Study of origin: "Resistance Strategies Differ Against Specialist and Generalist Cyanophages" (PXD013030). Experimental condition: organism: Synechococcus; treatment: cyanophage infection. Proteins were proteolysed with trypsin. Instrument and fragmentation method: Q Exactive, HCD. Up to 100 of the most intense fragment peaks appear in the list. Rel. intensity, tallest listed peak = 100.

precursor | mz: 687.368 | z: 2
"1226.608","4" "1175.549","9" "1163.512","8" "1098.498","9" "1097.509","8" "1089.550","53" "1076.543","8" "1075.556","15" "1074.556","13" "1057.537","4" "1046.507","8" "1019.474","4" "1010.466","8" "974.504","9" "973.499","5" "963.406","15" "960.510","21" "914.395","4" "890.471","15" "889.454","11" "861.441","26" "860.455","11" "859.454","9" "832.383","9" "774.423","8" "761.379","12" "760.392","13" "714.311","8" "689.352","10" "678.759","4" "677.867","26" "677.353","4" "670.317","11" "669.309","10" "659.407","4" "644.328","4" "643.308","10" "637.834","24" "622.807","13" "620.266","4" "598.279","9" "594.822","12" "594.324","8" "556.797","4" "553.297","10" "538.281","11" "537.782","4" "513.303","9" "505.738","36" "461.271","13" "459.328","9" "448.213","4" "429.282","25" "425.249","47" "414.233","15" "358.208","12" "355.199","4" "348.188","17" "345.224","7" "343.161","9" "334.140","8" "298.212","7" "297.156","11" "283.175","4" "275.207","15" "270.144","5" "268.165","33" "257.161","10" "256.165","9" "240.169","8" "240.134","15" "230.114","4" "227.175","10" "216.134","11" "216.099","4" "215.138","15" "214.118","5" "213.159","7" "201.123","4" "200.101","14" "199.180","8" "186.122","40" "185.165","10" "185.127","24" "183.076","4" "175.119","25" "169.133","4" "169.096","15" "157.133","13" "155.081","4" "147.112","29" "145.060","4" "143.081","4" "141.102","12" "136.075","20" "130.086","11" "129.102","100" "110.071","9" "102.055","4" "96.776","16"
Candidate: VK[Carbamidomethyl]EVTAQLSGER [moderate, 70%]
Fragment assignments:
y1 175.119
y4 448.213
y6 689.352
y7 760.392
y8 861.441
y9 960.510
y10 1089.550
y11++ 637.834
b3 414.233
b4 513.303
b2-NH3 268.165
imm E 102.055